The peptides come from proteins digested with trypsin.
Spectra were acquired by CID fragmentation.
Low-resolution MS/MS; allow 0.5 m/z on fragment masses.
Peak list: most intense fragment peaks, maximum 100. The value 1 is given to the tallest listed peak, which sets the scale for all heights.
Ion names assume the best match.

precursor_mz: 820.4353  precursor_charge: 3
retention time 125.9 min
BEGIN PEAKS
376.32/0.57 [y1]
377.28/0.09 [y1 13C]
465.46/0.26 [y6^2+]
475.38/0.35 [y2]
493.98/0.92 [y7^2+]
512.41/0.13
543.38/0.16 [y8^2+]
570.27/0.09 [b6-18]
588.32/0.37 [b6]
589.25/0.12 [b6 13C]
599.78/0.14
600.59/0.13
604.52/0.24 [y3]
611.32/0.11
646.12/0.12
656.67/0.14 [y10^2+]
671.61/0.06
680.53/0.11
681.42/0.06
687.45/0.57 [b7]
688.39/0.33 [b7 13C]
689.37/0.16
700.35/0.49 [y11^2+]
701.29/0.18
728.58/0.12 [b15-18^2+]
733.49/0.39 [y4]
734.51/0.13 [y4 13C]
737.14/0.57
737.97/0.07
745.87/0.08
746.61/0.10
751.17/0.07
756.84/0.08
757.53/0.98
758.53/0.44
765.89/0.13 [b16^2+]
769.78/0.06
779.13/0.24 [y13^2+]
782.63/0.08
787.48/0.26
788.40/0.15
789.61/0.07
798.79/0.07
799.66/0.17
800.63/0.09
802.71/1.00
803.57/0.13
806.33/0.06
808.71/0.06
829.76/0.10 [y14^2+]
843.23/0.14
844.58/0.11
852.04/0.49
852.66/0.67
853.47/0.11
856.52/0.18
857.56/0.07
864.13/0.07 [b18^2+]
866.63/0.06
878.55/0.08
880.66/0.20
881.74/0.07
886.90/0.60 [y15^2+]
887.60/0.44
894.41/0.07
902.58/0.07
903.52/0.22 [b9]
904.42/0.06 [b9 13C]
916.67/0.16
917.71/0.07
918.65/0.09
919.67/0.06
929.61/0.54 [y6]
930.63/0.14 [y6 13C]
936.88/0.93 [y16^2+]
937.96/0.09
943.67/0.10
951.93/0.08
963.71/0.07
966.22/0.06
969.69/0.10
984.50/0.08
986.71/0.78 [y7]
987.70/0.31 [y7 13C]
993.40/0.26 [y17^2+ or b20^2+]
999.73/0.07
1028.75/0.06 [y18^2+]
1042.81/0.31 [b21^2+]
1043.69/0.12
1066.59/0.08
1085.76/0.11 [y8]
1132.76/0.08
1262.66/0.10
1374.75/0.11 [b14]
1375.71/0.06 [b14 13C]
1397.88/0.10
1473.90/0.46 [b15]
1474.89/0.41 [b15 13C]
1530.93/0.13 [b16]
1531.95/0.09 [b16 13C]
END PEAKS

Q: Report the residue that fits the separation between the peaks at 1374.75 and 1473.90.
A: Gap 99.15: valine (V), residue mass 99.07.

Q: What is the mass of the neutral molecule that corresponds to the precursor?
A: The expression (m/z − 1.00728) × 3 evaluates to 2458.284 Da.

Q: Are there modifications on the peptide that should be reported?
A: Yes, specifically carbamidomethylation on C3 and a TMT 6/10/11-plex tag on K22.

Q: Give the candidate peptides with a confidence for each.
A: {"GGC(cam)EAIVDTGTSLLVGPVEEVK(tmt)": "confident, 99%"}

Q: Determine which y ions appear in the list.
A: y1, y2, y3, y4, y6, y7, y8, y10, y11, y13, y14, y15, y16 and y18.